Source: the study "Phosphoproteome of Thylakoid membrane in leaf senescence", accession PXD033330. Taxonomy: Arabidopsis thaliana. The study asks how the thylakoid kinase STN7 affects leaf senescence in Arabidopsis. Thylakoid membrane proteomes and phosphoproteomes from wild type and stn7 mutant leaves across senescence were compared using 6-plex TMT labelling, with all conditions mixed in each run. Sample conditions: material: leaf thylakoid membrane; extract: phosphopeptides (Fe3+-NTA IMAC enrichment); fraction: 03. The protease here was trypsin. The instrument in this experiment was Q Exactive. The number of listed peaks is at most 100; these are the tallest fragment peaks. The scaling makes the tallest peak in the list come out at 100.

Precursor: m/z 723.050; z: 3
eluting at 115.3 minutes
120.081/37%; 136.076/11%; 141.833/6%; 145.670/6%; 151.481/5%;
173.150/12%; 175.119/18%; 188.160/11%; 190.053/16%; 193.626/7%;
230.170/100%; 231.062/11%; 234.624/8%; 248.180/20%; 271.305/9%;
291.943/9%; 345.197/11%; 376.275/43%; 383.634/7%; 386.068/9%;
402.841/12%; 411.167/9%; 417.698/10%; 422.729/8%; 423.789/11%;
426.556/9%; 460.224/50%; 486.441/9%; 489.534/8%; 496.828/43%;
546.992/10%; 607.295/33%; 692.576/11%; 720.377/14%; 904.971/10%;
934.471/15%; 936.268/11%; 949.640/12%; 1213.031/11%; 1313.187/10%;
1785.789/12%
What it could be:
#1 (tmt)-DDFIVDDEGLK(tmt)ETGR, 90%
Molecular formula: C88[13C]8H153N21[15N]2O33; Explained intensity: 41%; Bonds covered: 6 of 14; Precursor neutral mass: 2166.128 Da
Fragment annotation: imm(F) 120.081, y1 175.119, cleaved tag 230.170, b1 345.197, b2 460.224, b3 607.295, b4 720.377, b6 934.471